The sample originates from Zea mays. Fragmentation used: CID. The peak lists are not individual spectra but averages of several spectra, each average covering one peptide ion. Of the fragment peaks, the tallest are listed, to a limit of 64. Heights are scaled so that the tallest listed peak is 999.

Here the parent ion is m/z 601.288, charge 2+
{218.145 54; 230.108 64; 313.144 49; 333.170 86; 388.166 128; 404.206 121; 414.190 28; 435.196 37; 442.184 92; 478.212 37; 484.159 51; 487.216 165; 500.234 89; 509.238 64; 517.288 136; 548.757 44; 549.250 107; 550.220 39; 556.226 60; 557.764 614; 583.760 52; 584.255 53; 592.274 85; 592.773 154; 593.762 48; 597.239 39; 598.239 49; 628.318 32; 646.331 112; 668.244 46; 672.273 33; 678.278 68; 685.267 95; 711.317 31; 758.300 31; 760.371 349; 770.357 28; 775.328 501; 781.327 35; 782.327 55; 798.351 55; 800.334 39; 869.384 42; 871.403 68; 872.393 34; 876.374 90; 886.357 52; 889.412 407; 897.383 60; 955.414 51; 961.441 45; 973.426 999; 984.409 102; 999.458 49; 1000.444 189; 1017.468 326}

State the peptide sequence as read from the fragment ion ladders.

Converting the precursor at m/z 601.288 (2+) to neutral mass gives 1200.561 Da.

For the y series, read from the C-terminus and start from water plus a proton (19.018):
y2 218.145: +199.127 = possibly A + K
y3 333.170: +115.025 = D
y4 404.206: +71.036 = A
y5 517.288: +113.082 = L/I
y6 646.331: +129.043 = E
y7 760.371: +114.040 = N
y8 889.412: +129.041 = E
y9 1017.468: +128.056 = Q
Last y -> MH+ (whole peptide): 184.10 = possibly P + S

b-ion ladder, read starting at the N-terminus, from a single proton (1.007):
b 313.144: +312.137 = a gap, not read here
b 442.184: +129.040 = E
b 556.226: +114.042 = N
b 685.267: +129.041 = E
b 798.351: +113.084 = L/I
b 869.384: +71.033 = A
b 984.409: +115.025 = D
MH+ less water exceeds the last b ion by 199.15, corresponding to possibly A + K

Putting the steps together: [184.10]QENELAD[199.127]. This is not a full sequence. L stands for leucine or isoleucine, which have the same mass.

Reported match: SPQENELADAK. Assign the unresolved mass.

- SP: calculated 184.085, observed 184.10
- AK: calculated 199.132, observed 199.127
Calculated mass 1200.562 Da; observed 1200.561 Da.

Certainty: 99%
Identified fragments: 218.145 y2 +AK, 333.170 y3 +D, 404.206 y4 +A, 517.288 y5 +L, 646.331 y6 +E, 760.371 y7 +N, 889.412 y8 +E, 1017.468 y9 +Q, 509.238 y9++, 557.764 y10++ +P, 313.144 b3 +SPQ, 442.184 b4 +E, 556.226 b5 +N, 685.267 b6 +E, 798.351 b7 +L, 869.384 b8 +A, 984.409 b9 +D, 628.318 y6-H2O, 871.403 y8-H2O, 872.393 y8-NH3, 999.458 y9-H2O, 1000.444 y9-NH3, 500.234 y9-H2O++, 548.757 y10-H2O++, 549.250 y10-NH3++, 668.244 b6-NH3, 781.327 b7-NH3, 414.190 a4, 770.357 a7, 592.274 precursor-H2O++, 592.773 precursor-NH3++, 598.239 internal-PQENE, 711.317 internal-PQENEL